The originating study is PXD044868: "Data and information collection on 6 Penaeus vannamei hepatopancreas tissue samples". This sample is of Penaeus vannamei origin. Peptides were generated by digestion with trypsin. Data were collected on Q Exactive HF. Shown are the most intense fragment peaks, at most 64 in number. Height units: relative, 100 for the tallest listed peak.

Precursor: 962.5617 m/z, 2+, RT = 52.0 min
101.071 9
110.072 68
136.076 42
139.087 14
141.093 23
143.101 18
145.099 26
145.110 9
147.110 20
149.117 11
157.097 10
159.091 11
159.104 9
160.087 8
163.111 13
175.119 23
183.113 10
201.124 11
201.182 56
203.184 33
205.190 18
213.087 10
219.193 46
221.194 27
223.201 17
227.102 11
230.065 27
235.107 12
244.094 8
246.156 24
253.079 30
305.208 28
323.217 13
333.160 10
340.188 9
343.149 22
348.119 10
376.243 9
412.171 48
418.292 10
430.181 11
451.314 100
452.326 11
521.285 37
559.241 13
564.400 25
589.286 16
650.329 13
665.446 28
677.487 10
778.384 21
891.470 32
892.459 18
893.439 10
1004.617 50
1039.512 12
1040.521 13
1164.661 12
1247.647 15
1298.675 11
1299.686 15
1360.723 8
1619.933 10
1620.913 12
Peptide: [+304.2054]-TDEQLIQDLIK[+304.2054]
Posterior probability: 99%
Chemical formula: C71[13C]14H146N20[15N]2O27; Calculated mass: 1923.1138 Da; Precursor error: -2.6 ppm; Explained intensity: 21%; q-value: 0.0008; Protein: Pseudouridylate synthase RPUSD2 (C7M84_007097, A0A3R7QQ57); Taxon: Penaeus vannamei; Precursor neutral mass: 1923.109 Da
Explained peaks:
101.071 9 immonium Q
110.072 68 ?
136.076 42 ?
139.087 14 ?
141.093 23 ?
143.101 18 ?
145.099 26 ?
145.110 9 ?
147.110 20 ?
149.117 11 ?
157.097 10 ?
159.091 11 ?
159.104 9 ?
160.087 8 ?
163.111 13 ?
175.119 23 ?
183.113 10 ?
201.124 11 ?
201.182 56 ?
203.184 33 ?
205.190 18 ?
213.087 10 ?
219.193 46 ?
221.194 27 ?
223.201 17 ?
227.102 11 ?
230.065 27 ?
235.107 12 ?
244.094 8 ?
246.156 24 ?
253.079 30 ?
305.208 28 ?
323.217 13 ?
333.160 10 ?
340.188 9 ?
343.149 22 ?
348.119 10 ?
376.243 9 ?
412.171 48 ?
418.292 10 ?
430.181 11 ?
451.314 100 y1
452.326 11 ?
521.285 37 b2
559.241 13 ?
564.400 25 y2
589.286 16 ?
650.329 13 b3
665.446 28 ?
677.487 10 y3
778.384 21 b4
891.470 32 b5
892.459 18 ?
893.439 10 ?
1004.617 50 ?
1039.512 12 ?
1040.521 13 ?
1164.661 12 ?
1247.647 15 b8
1298.675 11 ?
1299.686 15 ?
1360.723 8 b9
1619.933 10 ?
1620.913 12 ?